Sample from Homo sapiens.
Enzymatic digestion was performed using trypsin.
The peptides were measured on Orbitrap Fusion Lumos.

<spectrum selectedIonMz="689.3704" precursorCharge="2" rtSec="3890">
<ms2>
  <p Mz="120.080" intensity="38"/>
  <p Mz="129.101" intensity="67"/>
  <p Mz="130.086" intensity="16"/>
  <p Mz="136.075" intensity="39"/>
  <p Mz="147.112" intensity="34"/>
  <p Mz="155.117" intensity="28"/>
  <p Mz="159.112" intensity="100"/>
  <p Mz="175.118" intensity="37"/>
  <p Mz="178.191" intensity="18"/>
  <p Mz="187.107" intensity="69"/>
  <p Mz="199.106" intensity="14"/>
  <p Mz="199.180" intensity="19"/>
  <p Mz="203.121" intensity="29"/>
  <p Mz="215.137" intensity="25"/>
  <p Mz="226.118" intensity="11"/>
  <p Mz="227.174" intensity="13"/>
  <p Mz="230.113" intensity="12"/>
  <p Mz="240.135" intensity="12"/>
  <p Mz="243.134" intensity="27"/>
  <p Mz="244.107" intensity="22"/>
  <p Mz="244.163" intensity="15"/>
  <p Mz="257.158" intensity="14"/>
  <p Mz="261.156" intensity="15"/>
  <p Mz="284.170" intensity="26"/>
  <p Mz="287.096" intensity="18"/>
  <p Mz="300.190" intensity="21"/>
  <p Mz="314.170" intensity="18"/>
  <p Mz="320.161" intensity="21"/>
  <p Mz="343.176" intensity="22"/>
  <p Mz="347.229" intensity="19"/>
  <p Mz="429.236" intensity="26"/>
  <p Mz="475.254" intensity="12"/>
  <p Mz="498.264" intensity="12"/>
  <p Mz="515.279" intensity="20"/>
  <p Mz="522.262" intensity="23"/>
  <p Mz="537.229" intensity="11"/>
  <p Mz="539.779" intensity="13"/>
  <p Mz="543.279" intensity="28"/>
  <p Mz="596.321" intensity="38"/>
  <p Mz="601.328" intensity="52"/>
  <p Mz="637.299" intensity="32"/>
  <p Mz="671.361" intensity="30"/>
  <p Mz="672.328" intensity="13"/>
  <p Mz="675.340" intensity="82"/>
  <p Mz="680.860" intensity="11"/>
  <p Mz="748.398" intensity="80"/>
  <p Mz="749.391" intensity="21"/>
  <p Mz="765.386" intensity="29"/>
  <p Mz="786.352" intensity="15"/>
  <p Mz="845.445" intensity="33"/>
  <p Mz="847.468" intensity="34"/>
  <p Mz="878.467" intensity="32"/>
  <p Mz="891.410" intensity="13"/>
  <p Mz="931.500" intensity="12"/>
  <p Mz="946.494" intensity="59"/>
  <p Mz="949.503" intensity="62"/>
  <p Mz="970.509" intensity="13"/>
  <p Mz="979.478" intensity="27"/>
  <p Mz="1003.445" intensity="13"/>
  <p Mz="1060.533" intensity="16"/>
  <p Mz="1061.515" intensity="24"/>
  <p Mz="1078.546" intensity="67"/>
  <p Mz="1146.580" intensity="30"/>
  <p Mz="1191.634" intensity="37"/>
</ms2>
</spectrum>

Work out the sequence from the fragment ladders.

Precursor m/z = 689.3704, charge = 2+, neutral mass = 1376.726 Da.

y series from the C-terminal end, starting value H2O + H+ (19.018):
y1 147.112: +128.094 = K
y2 261.156: +114.044 = N
y4 522.262: +261.106 = possibly F + N (order not shown)
y5 637.299: +115.037 = D
y6 765.386: +128.087 = K
y7 878.467: +113.081 = L/I
y8 949.503: +71.036 = A
y9 1078.546: +129.043 = E
y10 1191.634: +113.088 = L/I
Gap between the last y ion and the whole peptide (MH+): 186.10 = possibly S + V (order not shown)

b ions, from the N-terminus, starting at a proton (1.007):
b2 187.107: +186.100 = possibly S + V (order not shown)
b3 300.190: +113.083 = L/I
b4 429.236: +129.046 = E
b? 970.509: +541.273 = a gap (residues unknown)
Whole peptide (MH+, less water) minus the last b ion: 389.21 = a gap (residues unknown)

Joining the ladders at b 970.509 and y 522.262: 114.03 = N
Joining the ladders at b 970.509 and y 261.156: 147.08 = F

The steps fix [186.100 Da]LEALKDNFNK, where a mass stands for residues that they leave open. L = Leu or Ile.

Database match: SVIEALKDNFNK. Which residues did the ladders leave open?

186.100 Da is SV, whose residues add up to 186.100.
Peptide mass: 1376.730 Da (calculated).

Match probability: 99%
Ions assigned: 120.080: immonium F, 129.101: y1-H2O, 130.086: y1-NH3, 147.112: y1, 159.112: a2, 187.107: b2, 215.137: internal IE-CO, 243.134: internal IE, 261.156: y2, 300.190: b3, 314.170: internal IEA, 429.236: b4, 475.254: y8²⁺, 522.262: y4, 539.779: y9²⁺, 596.321: y10²⁺, 637.299: y5, 680.860: precursor-NH3²⁺, 765.386: y6, 878.467: y7, 931.500: y8-H2O, 949.503: y8, 970.509: b9, 1060.533: y9-H2O, 1061.515: y9-NH3, 1078.546: y9, 1191.634: y10